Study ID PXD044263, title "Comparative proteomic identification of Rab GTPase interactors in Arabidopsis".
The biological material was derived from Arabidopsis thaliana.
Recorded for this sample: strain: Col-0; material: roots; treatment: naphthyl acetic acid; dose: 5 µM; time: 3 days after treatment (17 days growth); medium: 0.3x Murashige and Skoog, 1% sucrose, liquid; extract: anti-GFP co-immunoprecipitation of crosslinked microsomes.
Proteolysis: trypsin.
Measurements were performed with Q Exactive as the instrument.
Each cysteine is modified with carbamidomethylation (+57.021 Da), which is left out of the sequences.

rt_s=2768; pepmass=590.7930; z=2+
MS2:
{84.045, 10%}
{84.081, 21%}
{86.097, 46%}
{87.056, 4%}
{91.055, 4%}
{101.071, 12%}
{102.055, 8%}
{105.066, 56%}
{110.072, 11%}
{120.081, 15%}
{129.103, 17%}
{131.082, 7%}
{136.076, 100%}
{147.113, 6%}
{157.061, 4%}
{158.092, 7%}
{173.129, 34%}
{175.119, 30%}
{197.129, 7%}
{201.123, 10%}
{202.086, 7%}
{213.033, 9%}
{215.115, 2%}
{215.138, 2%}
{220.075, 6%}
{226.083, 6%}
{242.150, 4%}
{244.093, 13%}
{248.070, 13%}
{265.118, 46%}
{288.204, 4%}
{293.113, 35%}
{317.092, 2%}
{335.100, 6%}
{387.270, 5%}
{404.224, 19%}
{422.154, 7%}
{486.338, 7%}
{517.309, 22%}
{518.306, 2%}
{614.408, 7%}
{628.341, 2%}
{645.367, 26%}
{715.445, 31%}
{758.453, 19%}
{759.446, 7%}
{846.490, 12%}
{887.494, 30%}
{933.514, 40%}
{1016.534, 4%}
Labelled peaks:
84.045,imm. Q-NH3
86.097,imm. L/I
101.071,imm. Q
158.092,y1-NH3+
175.119,y1+
220.075,a2+
248.070,b2+
288.204,y2+
317.092,b3-H2O+
335.100,b3+
387.270,y3+
486.338,y4+
614.408,y5+
715.445,y6+
846.490,y7+
933.514,y8+
Possible peptides: {"SCSMTQVVLR": "99%"}
Modified residues: only the fixed ones | Elemental formula: C47H85N15O16S2 | Calculated mass: 1179.5740 Da | Explained intensity: 30% | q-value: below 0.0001 | Stretches of unproven order: S1-C2
Apparently also in the isolation window: YEELQITAGR (2+), giving b2+ 293.113, y4+ 404.224, b3+ 422.154, y5+ 517.309, y6+ 645.367, y7+ 758.453, y8+ 887.494, y9+ 1016.534